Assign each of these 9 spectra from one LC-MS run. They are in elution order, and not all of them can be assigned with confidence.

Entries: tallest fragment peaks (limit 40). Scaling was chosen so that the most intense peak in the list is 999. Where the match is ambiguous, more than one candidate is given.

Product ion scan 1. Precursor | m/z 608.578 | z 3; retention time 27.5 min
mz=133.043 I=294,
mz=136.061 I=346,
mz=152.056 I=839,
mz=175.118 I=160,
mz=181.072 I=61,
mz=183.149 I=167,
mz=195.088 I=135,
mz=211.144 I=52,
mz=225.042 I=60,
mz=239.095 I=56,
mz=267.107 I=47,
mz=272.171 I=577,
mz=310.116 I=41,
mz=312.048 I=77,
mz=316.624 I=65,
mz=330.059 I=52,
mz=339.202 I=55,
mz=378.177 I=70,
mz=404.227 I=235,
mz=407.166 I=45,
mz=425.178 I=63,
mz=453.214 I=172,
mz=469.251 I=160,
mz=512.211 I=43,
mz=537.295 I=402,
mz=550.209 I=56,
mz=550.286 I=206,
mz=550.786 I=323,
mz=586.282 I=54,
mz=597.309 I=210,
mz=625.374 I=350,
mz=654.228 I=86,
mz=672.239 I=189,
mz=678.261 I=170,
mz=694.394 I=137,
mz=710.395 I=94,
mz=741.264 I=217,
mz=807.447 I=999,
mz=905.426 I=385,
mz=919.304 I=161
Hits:
1. GHTESC(+57.02)SC(+57.02)PLQQS(+79.97)PR - 0.99
Theoretical neutral mass: 1822.7128 Da; Residues whose order the peaks leave open: G1-H2, T3-E4, S7-C8, P9-S13
What each peak is: 175.118 -> y1 | 272.171 -> y2 | 905.426 -> y7 | 453.214 -> y7^2 | 195.088 -> b2 | 425.178 -> b4 | 512.211 -> b5 | 672.239 -> b6 | 919.304 -> b8 | 469.251 -> y4-98 | 550.209 -> y4-17 | 597.309 -> y5-98 | 678.261 -> y5-17 | 710.395 -> y6-98 | 807.447 -> y7-98 | 404.227 -> y7-98^2 | 407.166 -> b4-18 | 654.228 -> b6-18 | 741.264 -> b7-18 | 183.149 -> PL-28 internal | 211.144 -> PL internal | 339.202 -> PLQ internal | 133.043 -> C(cam) immonium

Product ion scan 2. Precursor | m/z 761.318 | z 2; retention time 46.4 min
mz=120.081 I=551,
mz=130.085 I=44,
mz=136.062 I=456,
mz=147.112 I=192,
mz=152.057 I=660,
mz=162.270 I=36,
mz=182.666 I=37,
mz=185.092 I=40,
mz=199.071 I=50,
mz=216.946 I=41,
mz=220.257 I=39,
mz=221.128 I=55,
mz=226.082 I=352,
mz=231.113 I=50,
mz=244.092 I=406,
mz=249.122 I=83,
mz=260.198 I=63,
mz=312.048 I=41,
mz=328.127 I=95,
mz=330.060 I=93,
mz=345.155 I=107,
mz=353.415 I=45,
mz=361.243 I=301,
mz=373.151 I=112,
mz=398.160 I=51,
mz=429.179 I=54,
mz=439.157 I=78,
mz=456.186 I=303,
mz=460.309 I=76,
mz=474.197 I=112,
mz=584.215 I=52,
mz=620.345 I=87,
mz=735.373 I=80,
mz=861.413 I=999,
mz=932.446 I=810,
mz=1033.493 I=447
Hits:
1. ENFTAGS(+79.97)DC(+57.02)VTLK - 0.99
Theoretical neutral mass: 1520.6218 Da; Residues whose order the peaks leave open: E1-N2, F3-S7
What each peak is: 147.112 -> y1 | 260.198 -> y2 | 361.243 -> y3 | 460.309 -> y4 | 620.345 -> y5 | 735.373 -> y6 | 244.092 -> b2 | 130.085 -> y1-17 | 861.413 -> y8-98 | 932.446 -> y9-98 | 1033.493 -> y10-98 | 226.082 -> b2-18 | 373.151 -> b3-18 | 474.197 -> b4-18 | 221.128 -> FT-28 internal | 231.113 -> FT-18 internal | 249.122 -> FT internal | 120.081 -> F immonium

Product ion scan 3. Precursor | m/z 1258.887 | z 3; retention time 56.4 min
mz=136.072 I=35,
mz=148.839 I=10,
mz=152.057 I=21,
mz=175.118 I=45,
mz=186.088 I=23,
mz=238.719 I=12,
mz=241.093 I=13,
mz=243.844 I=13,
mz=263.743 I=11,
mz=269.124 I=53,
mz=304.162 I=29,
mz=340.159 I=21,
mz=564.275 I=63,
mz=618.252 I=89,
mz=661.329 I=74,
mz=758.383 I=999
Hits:
1. GQPGNAYDGAGQPSAAYLSMSQGAVANANST(+79.97)PPPYER - 0.20
2. GQPGNAYDGAGQPSAAYLSMSQGAVANANS(+79.97)TPPPYER - 0.15
3. GQPGNAY(+79.97)DGAGQPSAAYLSMSQGAVANANSTPPPYER - 0.05
4. GQPGNAYDGAGQPSAAYLSMS(+79.97)QGAVANANSTPPPYER - 0.05
What each peak is under the best match: 175.118 -> y1 | 304.162 -> y2 | 564.275 -> y4 | 661.329 -> y5 | 758.383 -> y6 | 186.088 -> b2 | 340.159 -> b4 | 269.124 -> PGN internal | 618.252 -> PGNAYD internal

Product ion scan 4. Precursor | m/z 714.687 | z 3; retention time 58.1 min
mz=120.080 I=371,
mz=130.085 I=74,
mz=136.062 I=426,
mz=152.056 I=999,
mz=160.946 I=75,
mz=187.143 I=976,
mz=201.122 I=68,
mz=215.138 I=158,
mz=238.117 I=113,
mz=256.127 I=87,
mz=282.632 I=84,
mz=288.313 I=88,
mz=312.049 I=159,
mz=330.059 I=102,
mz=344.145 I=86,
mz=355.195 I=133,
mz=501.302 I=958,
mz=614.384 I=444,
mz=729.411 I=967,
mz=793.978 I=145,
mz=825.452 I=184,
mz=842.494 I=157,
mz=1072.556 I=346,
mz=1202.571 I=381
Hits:
1. TLQRLS(+79.97)SGFDDIDLPSAVK - 0.45
2. TLQRLSS(+79.97)GFDDIDLPSAVK - 0.40
What each peak is under the best match: 501.302 -> y5 | 614.384 -> y6 | 729.411 -> y7 | 842.494 -> y8 | 1072.556 -> y10 | 215.138 -> b2 | 130.085 -> y1-17 | 825.452 -> b8-98 | 1202.571 -> b11-98 | 187.143 -> a2 | 238.117 -> PSA-18 internal | 256.127 -> PSA internal | 344.145 -> DDI internal | 355.195 -> PSAV internal | 120.080 -> F immonium

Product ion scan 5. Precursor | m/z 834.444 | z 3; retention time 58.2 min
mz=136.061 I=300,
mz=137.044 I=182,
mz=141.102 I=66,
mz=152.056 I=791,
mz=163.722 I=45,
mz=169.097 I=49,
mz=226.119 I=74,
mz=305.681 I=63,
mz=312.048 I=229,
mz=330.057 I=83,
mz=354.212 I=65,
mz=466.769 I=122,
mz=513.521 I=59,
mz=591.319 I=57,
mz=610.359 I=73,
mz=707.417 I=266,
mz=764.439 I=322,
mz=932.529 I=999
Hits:
1. S(+79.97)PPKVPIVIQDDSLPAGPPPQIR - 0.55
What each peak is: 610.359 -> y5 | 707.417 -> y6 | 354.212 -> y6^2 | 764.439 -> y7 | 932.529 -> y9 | 466.769 -> y9^2 | 141.102 -> PA-28 internal | 169.097 -> PA internal | 226.119 -> PQ internal

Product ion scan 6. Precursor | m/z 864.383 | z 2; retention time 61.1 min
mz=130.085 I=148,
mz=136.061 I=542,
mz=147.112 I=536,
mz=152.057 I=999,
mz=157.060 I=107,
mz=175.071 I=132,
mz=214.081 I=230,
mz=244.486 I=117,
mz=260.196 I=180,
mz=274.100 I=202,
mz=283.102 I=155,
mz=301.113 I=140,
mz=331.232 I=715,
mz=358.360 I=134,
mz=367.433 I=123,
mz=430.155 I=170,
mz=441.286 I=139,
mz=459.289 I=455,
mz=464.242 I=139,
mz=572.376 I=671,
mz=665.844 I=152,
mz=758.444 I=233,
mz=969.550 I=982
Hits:
1. SSGSEGSS(+79.97)PNWLQALK - 0.70
2. SSGSEGS(+79.97)SPNWLQALK - 0.15
3. SSGS(+79.97)EGSSPNWLQALK - 0.10
4. SS(+79.97)GSEGSSPNWLQALK - 0.05
What each peak is under the best match: 147.112 -> y1 | 260.196 -> y2 | 331.232 -> y3 | 459.289 -> y4 | 572.376 -> y5 | 758.444 -> y6 | 969.550 -> y8 | 175.071 -> b2 | 130.085 -> y1-17 | 157.060 -> b2-18 | 214.081 -> b3-18 | 301.113 -> b4-18 | 430.155 -> b5-18 | 274.100 -> GSE internal

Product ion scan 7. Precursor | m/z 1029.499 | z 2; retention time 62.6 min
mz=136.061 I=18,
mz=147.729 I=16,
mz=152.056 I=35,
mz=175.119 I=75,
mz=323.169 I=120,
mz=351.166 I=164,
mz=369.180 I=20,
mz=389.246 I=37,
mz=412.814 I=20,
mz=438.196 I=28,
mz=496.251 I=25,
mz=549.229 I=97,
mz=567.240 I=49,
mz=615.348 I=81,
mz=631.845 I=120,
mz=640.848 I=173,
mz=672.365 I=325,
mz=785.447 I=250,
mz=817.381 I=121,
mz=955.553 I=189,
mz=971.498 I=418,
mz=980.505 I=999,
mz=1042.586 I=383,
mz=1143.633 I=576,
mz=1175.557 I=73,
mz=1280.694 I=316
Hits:
1. (-17.03)-QVSAS(+79.97)ELHTSGILGPETLR - 0.80
2. (-17.03)-QVS(+79.97)ASELHTSGILGPETLR - 0.15
What each peak is under the best match: 175.119 -> y1 | 389.246 -> y3 | 615.348 -> y5 | 672.365 -> y6 | 785.447 -> y7 | 955.553 -> y9 | 1042.586 -> y10 | 1143.633 -> y11 | 1280.694 -> y12 | 640.848 -> y12^2 | 369.180 -> b4 | 631.845 -> y12-18^2 | 351.166 -> b4-18 | 438.196 -> b5-98 | 567.240 -> b6-98 | 817.381 -> b8-98 | 1175.557 -> b12-98 | 980.505 -> prec-98^2

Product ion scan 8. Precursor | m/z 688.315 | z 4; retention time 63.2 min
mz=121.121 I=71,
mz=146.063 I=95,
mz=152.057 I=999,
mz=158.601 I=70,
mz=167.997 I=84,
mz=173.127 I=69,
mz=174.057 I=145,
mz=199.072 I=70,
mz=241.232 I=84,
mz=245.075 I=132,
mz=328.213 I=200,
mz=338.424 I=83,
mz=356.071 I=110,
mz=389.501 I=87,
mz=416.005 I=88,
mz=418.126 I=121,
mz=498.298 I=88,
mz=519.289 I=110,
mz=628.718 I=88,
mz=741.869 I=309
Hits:
1. (+42.01)-MEDLDQSPLVSSSDS(+79.97)PPRPQPAFK - 0.35
2. (+42.01)-MEDLDQSPLVSS(+79.97)SDSPPRPQPAFK - 0.10
3. (+42.01)-MEDLDQSPLVSSS(+79.97)DSPPRPQPAFK - 0.10
4. (+42.01)-MEDLDQSPLVS(+79.97)SSDSPPRPQPAFK - 0.05
What each peak is under the best match: 519.289 -> y9^2 | 174.057 -> b1 | 418.126 -> b3 | 741.869 -> y14-98^2 | 146.063 -> a1

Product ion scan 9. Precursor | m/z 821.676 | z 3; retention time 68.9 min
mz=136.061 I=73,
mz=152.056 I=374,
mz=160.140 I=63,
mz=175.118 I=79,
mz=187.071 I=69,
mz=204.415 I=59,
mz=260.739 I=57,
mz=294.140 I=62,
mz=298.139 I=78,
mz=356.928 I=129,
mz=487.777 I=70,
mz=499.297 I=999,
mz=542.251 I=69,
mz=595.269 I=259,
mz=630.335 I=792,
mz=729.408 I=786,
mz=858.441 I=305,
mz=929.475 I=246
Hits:
1. ALGC(+57.02)C(+57.02)S(+79.97)LPAES(+79.97)LDAEVMPQVR - 0.90
Theoretical neutral mass: 2462.0082 Da; Residues whose order the peaks leave open: A1-D13, P18-V20
What each peak is: 175.118 -> y1 | 499.297 -> y4 | 630.335 -> y5 | 729.408 -> y6 | 858.441 -> y7 | 929.475 -> y8 | 187.071 -> DA internal | 298.139 -> PAE internal

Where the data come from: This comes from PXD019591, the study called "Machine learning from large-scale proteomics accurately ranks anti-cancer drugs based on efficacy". The origin of the sample is Homo sapiens. Conditions of this sample: material: cancer cell line. Peptides were produced with trypsin as the protease. Instrument: Q Exactive Plus.